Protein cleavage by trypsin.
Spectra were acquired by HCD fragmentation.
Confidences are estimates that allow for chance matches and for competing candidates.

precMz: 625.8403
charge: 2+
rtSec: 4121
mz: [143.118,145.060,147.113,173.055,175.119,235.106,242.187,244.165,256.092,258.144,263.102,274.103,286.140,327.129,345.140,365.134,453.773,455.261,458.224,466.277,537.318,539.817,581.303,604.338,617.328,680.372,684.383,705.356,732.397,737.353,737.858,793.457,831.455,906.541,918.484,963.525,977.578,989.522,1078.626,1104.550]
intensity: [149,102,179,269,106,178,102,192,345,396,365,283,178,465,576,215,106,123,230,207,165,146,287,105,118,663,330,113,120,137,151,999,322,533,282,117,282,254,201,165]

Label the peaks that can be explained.
y1 (147.113), y3 (466.277), y4 (581.303), y5 (680.372), y6 (793.457), y7 (906.541), y7++ (453.773), y8 (977.578), y9 (1078.626), y9++ (539.817), b1 (173.055), b2 (274.103), b3 (345.140), b4 (458.224), b2-H2O (256.092), b3-H2O (327.129), a1 (145.060), p-NH3++ (617.328)

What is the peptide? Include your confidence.
1. [Carbamyl]-ETALLVDRYK [confident]